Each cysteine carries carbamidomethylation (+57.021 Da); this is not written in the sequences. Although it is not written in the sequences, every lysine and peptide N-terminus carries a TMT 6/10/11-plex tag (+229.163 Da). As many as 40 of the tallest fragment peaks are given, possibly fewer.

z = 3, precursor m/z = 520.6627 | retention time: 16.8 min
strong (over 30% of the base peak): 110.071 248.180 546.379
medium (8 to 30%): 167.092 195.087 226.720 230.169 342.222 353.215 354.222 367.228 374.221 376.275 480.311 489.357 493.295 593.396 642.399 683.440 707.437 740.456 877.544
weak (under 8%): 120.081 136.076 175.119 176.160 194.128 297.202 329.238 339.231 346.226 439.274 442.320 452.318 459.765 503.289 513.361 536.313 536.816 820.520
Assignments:
y1 376.275
y2 489.357
y3 546.379
y4 683.440
y4^2 342.222
y5 740.456
b1 367.228
b2 480.311
b3 593.396
b3^2 297.202
b4 707.437
b4^2 354.222
b5 820.520
b6 877.544
b6^2 439.274
b8^2 536.313
a1 339.231
a2 452.318
int. GH-28 167.092
int. GH 195.087
immonium H 110.071
whole tag 230.169
b8^2 isotope 536.816
Sequences that fit: {"HILNLGHGIK": "firm, 99%"}
Molecular formula: C66[13C]8H124N18[15N]2O16 | Monoisotopic mass: 1558.9713 Da | Error: -3.2 ppm | Intensity explained: 72% | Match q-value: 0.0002 | Measured neutral mass: 1558.966 Da | Stretches of unproven order: none

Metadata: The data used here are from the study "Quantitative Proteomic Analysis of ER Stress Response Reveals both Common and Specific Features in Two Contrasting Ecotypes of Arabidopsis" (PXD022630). The sample derives from Arabidopsis thaliana. The sample: material: whole seedlings. Protein cleavage by trypsin. Run on Q Exactive, fragmented with HCD.